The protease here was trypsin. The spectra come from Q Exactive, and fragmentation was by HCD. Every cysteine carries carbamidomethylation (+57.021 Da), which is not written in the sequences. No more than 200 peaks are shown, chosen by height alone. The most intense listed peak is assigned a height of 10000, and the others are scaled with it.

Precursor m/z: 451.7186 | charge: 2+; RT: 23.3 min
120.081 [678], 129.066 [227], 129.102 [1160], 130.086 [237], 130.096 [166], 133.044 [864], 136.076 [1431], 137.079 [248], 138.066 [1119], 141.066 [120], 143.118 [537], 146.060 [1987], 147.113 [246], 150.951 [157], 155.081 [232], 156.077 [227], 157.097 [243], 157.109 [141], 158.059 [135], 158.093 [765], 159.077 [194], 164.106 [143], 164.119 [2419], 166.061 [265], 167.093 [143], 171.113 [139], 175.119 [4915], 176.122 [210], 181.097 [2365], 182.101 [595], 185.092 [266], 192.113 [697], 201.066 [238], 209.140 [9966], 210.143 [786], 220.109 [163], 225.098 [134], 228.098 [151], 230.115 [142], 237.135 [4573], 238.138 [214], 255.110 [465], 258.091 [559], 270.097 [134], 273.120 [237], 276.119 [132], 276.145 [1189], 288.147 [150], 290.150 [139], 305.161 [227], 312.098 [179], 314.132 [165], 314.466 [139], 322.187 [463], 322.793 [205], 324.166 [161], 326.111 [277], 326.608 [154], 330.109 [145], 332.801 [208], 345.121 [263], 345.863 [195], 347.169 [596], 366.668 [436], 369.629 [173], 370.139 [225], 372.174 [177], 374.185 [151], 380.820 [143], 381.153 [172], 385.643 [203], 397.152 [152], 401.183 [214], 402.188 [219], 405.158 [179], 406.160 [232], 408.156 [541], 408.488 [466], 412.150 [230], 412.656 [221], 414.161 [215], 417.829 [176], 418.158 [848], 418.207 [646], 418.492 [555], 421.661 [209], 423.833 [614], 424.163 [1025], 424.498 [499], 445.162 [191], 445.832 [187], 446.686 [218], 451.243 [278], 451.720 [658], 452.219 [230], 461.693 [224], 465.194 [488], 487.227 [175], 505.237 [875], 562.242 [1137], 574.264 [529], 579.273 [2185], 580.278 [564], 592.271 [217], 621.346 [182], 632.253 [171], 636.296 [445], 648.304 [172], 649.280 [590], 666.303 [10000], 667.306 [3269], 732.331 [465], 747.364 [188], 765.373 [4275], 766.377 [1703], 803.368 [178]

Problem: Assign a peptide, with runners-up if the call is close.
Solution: HVSPCFR
Conf.: near certain

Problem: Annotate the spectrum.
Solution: 120.081 imm. F, 133.044 imm. C(cam), 157.097 int SP-CO, 157.109 y1-H2O, 158.093 y1-NH3, 175.119 y1, 176.122 y1 iso1, 185.092 int SP, 209.140 a2, 210.143 a2 iso1, 237.135 b2, 238.138 b2 iso1, 258.091 int PC, 305.161 y2-NH3, 322.187 y2, 324.166 b3, 345.121 int SPC, 374.185 y6-H2O(2+), 405.158 int PCF, 451.720 precursor(2+), 452.219 precursor(2+) iso1, 465.194 y3-NH3, 562.242 y4-NH3, 579.273 y4, 580.278 y4 iso1, 649.280 y5-NH3, 666.303 y5, 667.306 y5 iso1, 747.364 y6-H2O, 765.373 y6, 766.377 y6 iso1

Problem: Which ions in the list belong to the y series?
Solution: y1, y2, y4, y5 and y6.

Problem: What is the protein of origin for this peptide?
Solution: Small ribosomal subunit protein uS17z (RPS11A, P16181), residues 111 to 117; the same sequence is also encoded elsewhere (other genes: 5).

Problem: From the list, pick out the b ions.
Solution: b2 and b3.